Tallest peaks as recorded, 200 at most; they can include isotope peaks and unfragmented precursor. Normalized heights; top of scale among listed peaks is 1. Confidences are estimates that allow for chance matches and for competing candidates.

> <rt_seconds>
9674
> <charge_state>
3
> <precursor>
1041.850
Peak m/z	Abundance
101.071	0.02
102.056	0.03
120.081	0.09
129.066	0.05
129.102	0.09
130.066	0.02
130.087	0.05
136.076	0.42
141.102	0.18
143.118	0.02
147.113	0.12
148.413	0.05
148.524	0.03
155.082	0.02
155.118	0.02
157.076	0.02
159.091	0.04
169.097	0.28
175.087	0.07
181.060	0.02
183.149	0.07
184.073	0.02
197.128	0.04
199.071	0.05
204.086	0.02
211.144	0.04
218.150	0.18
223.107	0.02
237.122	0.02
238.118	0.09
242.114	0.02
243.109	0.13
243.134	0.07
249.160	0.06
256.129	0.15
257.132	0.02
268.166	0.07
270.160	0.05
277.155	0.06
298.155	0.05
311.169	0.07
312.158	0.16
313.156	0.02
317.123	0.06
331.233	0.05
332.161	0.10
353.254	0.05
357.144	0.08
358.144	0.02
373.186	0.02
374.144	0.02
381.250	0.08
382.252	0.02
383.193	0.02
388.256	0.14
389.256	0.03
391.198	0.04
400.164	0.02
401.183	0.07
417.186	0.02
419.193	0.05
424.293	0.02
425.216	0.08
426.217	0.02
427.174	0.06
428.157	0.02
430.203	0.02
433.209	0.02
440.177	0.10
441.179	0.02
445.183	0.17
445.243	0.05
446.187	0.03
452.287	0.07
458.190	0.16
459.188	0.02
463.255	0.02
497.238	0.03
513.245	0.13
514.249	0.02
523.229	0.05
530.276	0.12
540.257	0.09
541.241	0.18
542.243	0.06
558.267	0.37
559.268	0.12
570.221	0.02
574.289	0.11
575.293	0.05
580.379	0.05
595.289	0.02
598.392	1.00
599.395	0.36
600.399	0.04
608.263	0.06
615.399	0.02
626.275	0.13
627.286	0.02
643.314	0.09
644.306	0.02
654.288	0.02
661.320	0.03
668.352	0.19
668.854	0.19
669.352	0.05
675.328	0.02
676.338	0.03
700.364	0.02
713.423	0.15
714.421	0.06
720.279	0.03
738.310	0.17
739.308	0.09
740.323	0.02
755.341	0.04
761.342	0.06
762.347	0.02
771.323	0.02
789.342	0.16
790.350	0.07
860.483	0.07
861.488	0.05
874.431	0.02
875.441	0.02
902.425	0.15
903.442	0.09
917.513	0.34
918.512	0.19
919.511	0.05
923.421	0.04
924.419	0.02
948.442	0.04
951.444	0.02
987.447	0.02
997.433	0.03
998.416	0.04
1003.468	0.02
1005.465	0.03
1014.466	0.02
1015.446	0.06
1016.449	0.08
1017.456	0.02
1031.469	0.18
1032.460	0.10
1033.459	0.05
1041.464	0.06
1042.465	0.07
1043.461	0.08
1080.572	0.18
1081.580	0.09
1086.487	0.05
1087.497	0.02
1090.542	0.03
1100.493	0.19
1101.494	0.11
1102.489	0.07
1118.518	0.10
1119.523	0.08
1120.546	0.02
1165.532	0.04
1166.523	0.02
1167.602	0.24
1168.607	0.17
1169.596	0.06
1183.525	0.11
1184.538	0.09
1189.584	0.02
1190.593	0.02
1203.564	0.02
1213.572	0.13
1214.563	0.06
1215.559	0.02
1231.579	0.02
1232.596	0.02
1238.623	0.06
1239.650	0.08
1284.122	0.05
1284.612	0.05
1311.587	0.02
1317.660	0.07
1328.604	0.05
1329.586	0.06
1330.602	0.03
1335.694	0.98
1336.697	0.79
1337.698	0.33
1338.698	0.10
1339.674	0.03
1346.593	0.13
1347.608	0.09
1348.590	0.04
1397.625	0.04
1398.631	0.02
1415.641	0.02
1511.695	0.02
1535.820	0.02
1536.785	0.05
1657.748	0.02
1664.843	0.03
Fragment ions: 147.113 y1 +K, 218.150 y2 +A, 331.233 y3 +L, 388.256 y4 +G, 598.392 y6 +PL, 713.423 y7 +D, 860.483 y8 +F, 917.513 y9 +G, 1080.572 y10 +Y, 1167.602 y11 +S, 1335.694 y13 +PA, 668.352 y13++, 1535.820 y15 +SL, 1664.843 y16 +E, 129.066 b2 +AG, 243.109 b3 +N, 445.183 b4 +W[+15.9949], 558.267 b5 +L, 1015.446 b10, 1346.593 b13 +PAY, 129.102 y1-H2O, 130.087 y1-NH3, 427.174 b4-H2O, 428.157 b4-NH3, 540.257 b5-H2O, 541.241 b5-NH3, 997.433 b10-H2O, 998.416 b10-NH3, 1165.532 b12-H2O, 1329.586 b13-NH3, 1657.748 b16-H2O, 101.071 a2, 417.186 a4, 530.276 a5, 987.447 a10, 141.102 internal PA-CO, 155.082 internal PG, 169.097 internal PA, 183.149 internal LP-CO, 211.144 internal LP, 238.118 internal PAS-H2O, 242.114 internal PGS, 243.134 internal LE, 249.160 internal YL-CO, 256.129 internal PAS, 268.166 internal LPG, 277.155 internal YL, 317.123 internal NW[+15.9949], 332.161 internal PAY, 374.144 internal GNW[+15.9949], 381.250 internal PLGL, 383.193 internal DPLG, 419.193 internal PASY, 433.209 internal TPAY, 445.243 internal PAYL, 452.287 internal PLGLA, 458.190 internal PGSDT, 574.289 internal PAYLE, 661.320 internal PAYLES, 102.056 immonium E, 120.081 immonium F, 136.076 immonium Y, 159.091 immonium W, 257.132 internal PAS M+1, 382.252 internal PLGL M+1, 389.256 y4 M+1, 446.187 b4 M+1, 542.243 b5-NH3 M+1, 559.268 b5 M+1, 575.293 internal PAYLE M+1, 599.395 y6 M+1, 600.399 y6 M+2, 668.854 y13++ M+1, 669.352 y13++ M+2, 714.421 y7 M+1, 861.488 y8 M+1, 918.512 y9 M+1, 919.511 y9 M+2, 1016.449 b10 M+1, 1017.456 b10 M+2, 1081.580 y10 M+1, 1168.607 y11 M+1, 1336.697 y13 M+1, 1337.698 y13 M+2, 1338.698 y13 M+3
Match: AGNW[+15.9949]LPGSDTPAYLESLPASYGFDPLGLAK (90%)
PTMs: oxidation on W4
Matched intensity: 65%
Backbone bonds with an ion: 19 of 29
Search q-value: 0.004

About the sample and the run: Origin (species): Chlorella vulgaris. Protease: trypsin. Instrument: Q Exactive; fragmentation: HCD.